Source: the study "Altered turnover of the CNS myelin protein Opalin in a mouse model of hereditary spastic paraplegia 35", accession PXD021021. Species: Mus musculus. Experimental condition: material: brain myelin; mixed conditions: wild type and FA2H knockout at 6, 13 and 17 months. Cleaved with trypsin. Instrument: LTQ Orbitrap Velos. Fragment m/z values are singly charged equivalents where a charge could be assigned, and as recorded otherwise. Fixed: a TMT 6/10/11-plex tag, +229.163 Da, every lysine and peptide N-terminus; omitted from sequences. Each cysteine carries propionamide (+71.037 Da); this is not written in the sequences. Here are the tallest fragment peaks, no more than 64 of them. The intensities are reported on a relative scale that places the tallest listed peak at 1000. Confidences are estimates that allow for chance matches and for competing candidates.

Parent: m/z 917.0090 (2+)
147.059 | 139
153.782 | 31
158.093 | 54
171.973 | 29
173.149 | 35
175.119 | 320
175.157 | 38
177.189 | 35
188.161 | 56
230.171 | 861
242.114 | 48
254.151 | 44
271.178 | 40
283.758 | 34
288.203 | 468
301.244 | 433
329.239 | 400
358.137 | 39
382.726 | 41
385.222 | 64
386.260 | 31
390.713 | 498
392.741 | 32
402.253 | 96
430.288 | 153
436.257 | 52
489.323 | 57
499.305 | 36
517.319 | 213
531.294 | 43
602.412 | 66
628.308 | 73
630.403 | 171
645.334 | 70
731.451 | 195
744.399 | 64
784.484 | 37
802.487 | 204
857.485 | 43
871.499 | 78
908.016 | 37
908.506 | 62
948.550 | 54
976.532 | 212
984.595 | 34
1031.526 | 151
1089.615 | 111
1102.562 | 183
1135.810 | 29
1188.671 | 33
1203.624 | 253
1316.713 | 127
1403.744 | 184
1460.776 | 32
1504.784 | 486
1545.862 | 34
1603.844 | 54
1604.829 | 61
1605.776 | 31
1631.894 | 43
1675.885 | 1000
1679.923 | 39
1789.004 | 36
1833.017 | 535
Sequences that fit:
1. VTSLTACLVNQ(+0.98)NLR - 60%
2. VTSLTACLVNQN(+0.98)LR - 40%
The peaks do not settle the modification site.
Precursor neutral mass: 1832.003 Da
Peak annotations (first sequence): 158.093 y1-NH3, 175.119 y1, 230.171 tag ion, 271.178 y2-NH3, 288.203 y2, 301.244 a1, 329.239 b1, 358.137 int. NQ(+0.98)N, 385.222 y3-NH3, 402.253 y3, 430.288 b2, 489.323 a3, 499.305 b3-H2O, 517.319 b3, 531.294 y4, 602.412 a4, 628.308 y5-NH3, 630.403 b4, 645.334 y5, 731.451 b5, 744.399 y6, 784.484 b6-H2O, 802.487 b6, 857.485 y7, 908.016 parent-H2O++, 908.506 parent-NH3++, 976.532 b7, 1031.526 y8, 1089.615 b8, 1102.562 y9, 1188.671 b9, 1203.624 y10, 1316.713 y11, 1403.744 y12, 1504.784 y13, 1833.017 parent